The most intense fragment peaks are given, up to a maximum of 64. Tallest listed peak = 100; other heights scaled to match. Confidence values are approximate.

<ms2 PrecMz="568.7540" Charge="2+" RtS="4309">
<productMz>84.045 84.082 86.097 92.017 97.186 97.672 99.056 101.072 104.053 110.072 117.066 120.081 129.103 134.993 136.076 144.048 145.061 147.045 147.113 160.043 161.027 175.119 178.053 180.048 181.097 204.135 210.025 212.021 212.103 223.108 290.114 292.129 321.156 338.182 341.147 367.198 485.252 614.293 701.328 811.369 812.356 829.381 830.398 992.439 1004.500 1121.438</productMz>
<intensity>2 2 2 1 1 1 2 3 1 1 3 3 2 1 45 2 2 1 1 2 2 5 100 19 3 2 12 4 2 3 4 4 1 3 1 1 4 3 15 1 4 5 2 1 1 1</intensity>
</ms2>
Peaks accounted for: 84.045 [E-H2O immonium], 101.072 [Q immonium], 117.066 [a2], 120.081 [F immonium], 136.076 [Y immonium], 145.061 [b2], 175.119 [y1], 290.114 [b3-H2O], 321.156 [y2-NH3], 338.182 [y2], 485.252 [y3], 614.293 [y4], 701.328 [y5], 811.369 [y6-H2O], 812.356 [y6-NH3], 829.381 [y6], 992.439 [y7]
Match: GSYQSEFYR
Reliability: very high
Not ruled out: nothing close
Modified residues: none; Error: +0.0 ppm; Share of listed intensity explained: 37%; Bonds covered: 7 of 8; Taxon: Leishmania tarentolae; Precursor neutral mass: 1135.493 Da

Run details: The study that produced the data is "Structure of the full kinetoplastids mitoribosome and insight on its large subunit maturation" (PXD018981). Species listed for the study: Leishmania tarentolae and Trypanosoma cruzi cruzi. Peptides were generated by digestion with trypsin. Instrument used: Q Exactive.